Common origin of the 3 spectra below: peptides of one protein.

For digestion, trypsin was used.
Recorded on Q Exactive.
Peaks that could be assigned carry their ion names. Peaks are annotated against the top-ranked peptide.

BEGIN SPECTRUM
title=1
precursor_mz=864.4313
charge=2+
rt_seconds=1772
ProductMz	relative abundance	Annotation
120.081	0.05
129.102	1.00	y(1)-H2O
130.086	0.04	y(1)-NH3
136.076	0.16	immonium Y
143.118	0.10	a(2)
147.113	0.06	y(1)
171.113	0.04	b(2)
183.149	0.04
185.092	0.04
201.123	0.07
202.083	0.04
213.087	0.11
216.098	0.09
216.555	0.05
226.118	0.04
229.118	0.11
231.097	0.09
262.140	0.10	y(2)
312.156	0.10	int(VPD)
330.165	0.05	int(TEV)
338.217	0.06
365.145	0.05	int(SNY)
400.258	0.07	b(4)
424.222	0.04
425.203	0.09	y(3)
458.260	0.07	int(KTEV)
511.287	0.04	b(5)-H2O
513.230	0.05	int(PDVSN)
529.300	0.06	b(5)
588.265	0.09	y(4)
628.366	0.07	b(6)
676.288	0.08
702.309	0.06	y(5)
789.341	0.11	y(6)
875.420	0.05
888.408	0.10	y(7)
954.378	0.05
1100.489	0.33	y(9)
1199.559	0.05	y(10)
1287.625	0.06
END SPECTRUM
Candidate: GIKTEVPDVSNYYDK - very high, 99%

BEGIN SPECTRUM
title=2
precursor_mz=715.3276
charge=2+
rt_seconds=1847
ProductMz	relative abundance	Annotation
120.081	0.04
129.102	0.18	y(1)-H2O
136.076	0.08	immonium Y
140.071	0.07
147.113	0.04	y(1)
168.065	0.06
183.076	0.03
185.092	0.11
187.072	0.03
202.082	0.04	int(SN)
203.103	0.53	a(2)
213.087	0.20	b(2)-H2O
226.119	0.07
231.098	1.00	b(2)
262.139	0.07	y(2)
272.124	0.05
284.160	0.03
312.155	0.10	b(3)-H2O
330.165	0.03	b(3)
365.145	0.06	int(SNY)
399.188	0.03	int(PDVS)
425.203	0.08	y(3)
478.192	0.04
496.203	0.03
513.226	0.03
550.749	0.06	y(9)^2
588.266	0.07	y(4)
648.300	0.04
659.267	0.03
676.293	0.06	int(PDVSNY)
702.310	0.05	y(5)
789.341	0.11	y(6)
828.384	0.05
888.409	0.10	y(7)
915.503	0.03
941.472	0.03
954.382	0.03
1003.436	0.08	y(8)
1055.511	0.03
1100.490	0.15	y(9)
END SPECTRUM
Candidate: TEVPDVSNYYDK - very high, 99%

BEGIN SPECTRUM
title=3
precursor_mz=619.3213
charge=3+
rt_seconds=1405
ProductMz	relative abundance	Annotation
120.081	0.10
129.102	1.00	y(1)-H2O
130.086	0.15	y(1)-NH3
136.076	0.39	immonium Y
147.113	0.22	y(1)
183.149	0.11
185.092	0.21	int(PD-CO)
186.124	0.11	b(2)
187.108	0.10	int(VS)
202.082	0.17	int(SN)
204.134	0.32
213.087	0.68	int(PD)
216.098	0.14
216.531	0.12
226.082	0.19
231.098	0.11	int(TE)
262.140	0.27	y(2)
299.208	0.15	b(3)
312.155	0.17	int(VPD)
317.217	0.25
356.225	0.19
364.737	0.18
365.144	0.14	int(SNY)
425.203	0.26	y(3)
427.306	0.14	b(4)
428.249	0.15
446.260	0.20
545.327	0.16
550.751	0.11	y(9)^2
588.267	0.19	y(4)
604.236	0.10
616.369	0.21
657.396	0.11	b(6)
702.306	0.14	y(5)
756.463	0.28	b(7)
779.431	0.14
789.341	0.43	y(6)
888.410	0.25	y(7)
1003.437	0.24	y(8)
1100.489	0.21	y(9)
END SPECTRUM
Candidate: KGIKTEVPDVSNYYDK - very high, 99%

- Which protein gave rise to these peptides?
  Elongation factor 2 (AA0117_g10212, A0A177DKK1, Alternaria alternata).

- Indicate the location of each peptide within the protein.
  KGIKTEVPDVSNYYDK (827-842), GIKTEVPDVSNYYDK (828-842), TEVPDVSNYYDK (831-842).

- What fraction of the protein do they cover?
  16 of 843 residues; coverage 2%.